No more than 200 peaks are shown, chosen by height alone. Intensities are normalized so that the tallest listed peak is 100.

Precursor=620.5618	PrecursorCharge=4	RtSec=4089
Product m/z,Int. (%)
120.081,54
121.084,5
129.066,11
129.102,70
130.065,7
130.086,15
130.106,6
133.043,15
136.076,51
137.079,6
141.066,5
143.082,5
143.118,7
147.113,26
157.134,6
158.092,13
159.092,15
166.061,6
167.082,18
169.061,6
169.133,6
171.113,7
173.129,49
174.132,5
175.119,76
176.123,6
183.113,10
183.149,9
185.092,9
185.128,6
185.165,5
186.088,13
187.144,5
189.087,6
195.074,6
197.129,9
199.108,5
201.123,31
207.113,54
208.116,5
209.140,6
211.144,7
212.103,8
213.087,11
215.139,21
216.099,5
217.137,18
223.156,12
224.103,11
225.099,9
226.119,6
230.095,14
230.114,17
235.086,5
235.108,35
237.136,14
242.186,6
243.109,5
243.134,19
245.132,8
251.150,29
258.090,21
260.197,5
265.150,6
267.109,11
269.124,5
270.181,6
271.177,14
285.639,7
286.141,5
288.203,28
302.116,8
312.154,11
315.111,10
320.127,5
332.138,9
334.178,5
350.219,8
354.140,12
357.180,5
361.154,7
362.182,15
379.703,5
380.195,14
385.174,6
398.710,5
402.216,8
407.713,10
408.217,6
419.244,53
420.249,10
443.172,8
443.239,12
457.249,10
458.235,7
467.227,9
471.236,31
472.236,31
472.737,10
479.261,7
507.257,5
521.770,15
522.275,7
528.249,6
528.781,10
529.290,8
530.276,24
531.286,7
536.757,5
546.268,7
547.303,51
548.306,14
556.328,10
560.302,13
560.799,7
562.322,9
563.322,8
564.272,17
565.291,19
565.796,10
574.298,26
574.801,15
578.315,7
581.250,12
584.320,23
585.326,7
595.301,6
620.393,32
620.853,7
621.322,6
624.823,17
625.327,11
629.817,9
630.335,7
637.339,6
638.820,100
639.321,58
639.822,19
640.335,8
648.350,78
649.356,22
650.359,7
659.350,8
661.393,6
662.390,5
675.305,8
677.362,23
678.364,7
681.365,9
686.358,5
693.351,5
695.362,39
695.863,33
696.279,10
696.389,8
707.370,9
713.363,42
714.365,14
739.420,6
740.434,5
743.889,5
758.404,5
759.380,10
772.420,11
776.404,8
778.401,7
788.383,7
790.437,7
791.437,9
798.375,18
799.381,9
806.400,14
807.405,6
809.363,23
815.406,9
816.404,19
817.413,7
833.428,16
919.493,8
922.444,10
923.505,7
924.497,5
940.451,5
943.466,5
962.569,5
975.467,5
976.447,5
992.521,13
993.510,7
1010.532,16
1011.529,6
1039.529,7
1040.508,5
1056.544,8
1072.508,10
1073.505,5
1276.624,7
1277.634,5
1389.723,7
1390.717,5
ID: SFVHLEPLSHELPC(cam)GQTQMIR [very strong]
Calculated monoisotopic mass: 2478.2148 Da
Precursor error: +1.3 ppm
Explained intensity: 61%
Backbone bonds with an ion: 18 of 20
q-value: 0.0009
Precursor neutral mass: 2478.218 Da
Specificity: one end was not made by the enzyme
Order taken from the database: S1-F2, P7-L8
Ions assigned:
m/z 638.820: b11++
m/z 648.350: y5+
m/z 175.119: y1+
m/z 639.321: b11++ M+1
m/z 207.113: a2+
m/z 120.081: imm F
m/z 419.244: y3+
m/z 547.303: y4+
m/z 173.129: internal LS-CO
m/z 713.363: b6+
m/z 695.362: b12++
m/z 235.108: b2+
m/z 695.863: b12++ M+1
m/z 471.236: b4+
m/z 201.123: internal LS
m/z 251.150: internal HL
m/z 288.203: y2+
m/z 574.298: b10++
m/z 530.276: y4-NH3+
m/z 677.362: internal PLSHEL
m/z 584.320: b5+
m/z 649.356: y5+ M+1
m/z 215.139: internal LE-CO
m/z 258.090: internal PC(cam)
m/z 565.291: b10-H2O++
m/z 639.822: b11++ M+2
m/z 816.404: y7-NH3+
m/z 243.134: internal LE
m/z 217.137: internal MI-CO
m/z 230.114: internal QT
m/z 833.428: y7+
m/z 1010.532: b9+
m/z 133.043: imm C(cam)
m/z 574.801: b10++ M+1
m/z 230.095: internal PC(cam)-CO
m/z 380.195: y6-NH3++
m/z 237.136: internal VH
m/z 548.306: y4+ M+1
m/z 714.365: b6+ M+1
m/z 271.177: y2-NH3+
m/z 992.521: b9-H2O+
m/z 186.088: internal GQ
m/z 158.092: y1-NH3+
m/z 354.140: internal SHE
m/z 223.156: internal HL-CO
m/z 443.239: a4+
m/z 267.109: internal HE
m/z 315.111: internal PC(cam)G
m/z 759.380: y6-NH3+
m/z 565.796: b10-H2O++ M+1
m/z 1072.508: y9-H2O+
m/z 183.113: internal LS-H2O
m/z 556.328: a5+
m/z 420.249: y3+ M+1
m/z 467.227: internal LSHE
m/z 225.099: internal SH
m/z 629.817: b11-H2O++
m/z 183.149: internal PL-CO
m/z 529.290: y4-H2O+
m/z 443.172: internal PC(cam)GQ
m/z 402.216: y3-NH3+
m/z 245.132: internal MI
m/z 776.404: y6+
m/z 212.103: internal QT-H2O
m/z 350.219: internal VHL
m/z 479.261: internal VHLE
m/z 211.144: internal PL
m/z 361.154: internal TQM
m/z 585.326: b5+ M+1
m/z 678.364: internal PLSHEL M+1
m/z 1276.624: b11+
m/z 923.505: b8+
m/z 817.413: y7-NH3+ M+1
m/z 650.359: y5+ M+2
m/z 1389.723: b12+
m/z 630.335: y5-H2O+
m/z 176.123: y1+ M+1
m/z 1011.529: b9+ M+1
m/z 209.140: internal VH-CO
m/z 536.757: y9-H2O++
m/z 121.084: imm F M+1
m/z 758.404: y6-H2O+
m/z 174.132: internal LS-CO M+1
m/z 208.116: a2+ M+1
m/z 1390.717: b12+ M+1
m/z 1277.634: b11+ M+1
m/z 686.358: b12-H2O++
m/z 1073.505: y9-H2O+ M+1
m/z 379.703: y6-H2O++
m/z 743.889: b13++
m/z 334.178: b3+

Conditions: Proteolysis was carried out with trypsin. Acquired on Q Exactive.